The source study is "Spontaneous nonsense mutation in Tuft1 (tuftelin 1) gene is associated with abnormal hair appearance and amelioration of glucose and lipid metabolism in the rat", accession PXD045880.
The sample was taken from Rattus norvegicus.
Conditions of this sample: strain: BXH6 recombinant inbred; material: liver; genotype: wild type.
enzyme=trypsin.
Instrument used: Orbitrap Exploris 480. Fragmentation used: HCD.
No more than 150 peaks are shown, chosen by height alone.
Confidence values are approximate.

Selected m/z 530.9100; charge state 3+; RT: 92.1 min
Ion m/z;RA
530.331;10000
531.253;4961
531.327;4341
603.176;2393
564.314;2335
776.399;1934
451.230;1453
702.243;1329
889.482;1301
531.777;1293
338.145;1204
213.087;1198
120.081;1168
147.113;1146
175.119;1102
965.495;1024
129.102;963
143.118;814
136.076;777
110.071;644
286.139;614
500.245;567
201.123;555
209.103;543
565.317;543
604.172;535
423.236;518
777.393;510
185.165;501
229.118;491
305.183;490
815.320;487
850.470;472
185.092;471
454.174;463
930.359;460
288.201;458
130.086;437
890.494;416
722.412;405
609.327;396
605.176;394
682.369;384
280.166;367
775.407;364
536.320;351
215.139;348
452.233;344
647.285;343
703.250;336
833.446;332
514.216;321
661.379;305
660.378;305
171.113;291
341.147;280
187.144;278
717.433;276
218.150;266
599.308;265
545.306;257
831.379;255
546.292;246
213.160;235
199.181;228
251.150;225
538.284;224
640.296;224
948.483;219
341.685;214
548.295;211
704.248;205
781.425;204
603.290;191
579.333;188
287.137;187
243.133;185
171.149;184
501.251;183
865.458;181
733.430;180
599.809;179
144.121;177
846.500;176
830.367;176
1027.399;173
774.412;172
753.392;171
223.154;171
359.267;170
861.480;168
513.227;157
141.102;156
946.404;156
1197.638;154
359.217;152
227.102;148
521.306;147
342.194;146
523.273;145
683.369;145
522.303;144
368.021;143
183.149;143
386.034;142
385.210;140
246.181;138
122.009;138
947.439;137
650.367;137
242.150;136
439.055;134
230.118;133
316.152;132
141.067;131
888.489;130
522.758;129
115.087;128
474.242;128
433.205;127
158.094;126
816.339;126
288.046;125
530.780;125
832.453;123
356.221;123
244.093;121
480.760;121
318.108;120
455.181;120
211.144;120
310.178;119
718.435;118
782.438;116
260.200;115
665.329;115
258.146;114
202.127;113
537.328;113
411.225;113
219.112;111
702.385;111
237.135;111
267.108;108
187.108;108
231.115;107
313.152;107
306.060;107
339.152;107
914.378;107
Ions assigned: 147.113 [y1]; 218.150 [y2]; 305.183 [y3]; 454.174 [y4]; 603.176 [y5]; 702.243 [y6]; 815.320 [y7]; 930.359 [y8]; 1027.399 [y9]; 209.103 [b2]; 338.145 [b3]; 451.230 [b4]; 564.314 [b5]; 776.399 [b7]; 889.482 [b8]; 129.102 [y1-H2O]; 130.086 [y1-NH3]; 201.123 [y2-NH3]; 423.236 [a4]; 536.320 [a5]; 861.480 [a8]; 183.149 [internal LP-CO]; 185.092 [internal PD-CO]; 185.165 [internal LV-CO]; 211.144 [internal LP]; 213.087 [internal PD]; 213.160 [internal LV]; 215.139 [internal EI-CO]; 243.133 [internal EI]; 267.108 [internal HE]; 356.221 [internal EIL]; 368.021 [internal C(mmts)C(mmts)S-H2O]; 386.034 [internal C(mmts)C(mmts)S]; 110.071 [imm(H)]; 202.127 [y2-NH3 isotope]; 339.152 [b3 isotope]; 452.233 [b4 isotope]; 455.181 [y4 isotope]; 565.317 [b5 isotope]; 703.250 [y6 isotope]; 704.248 [y6 2nd isotope]
Top candidate: AHEILPDLVC(mmts)C(mmts)SAK
Assignment confidence: confident
Modifications: methylthio (MMTS) blocking on C10 and methylthio (MMTS) blocking on C11 | Molecular formula: C66H111N17O20S4 | Explained intensity: 35% | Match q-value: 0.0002 | Protein: T-complex protein 1 subunit theta (Cct8, D4ACB8) | Taxon: Rattus norvegicus | Neutral mass: 1589.708 Da | Order not shown by the fragments: A1-H2
Probable second peptide in the scan: VESIIQSDPVFNLK, 3+, precursor 530.29. Ions: 229.118 [b2]; 316.152 [b3]; 521.306 [y4]; 717.433 [y6]; 832.453 [y7]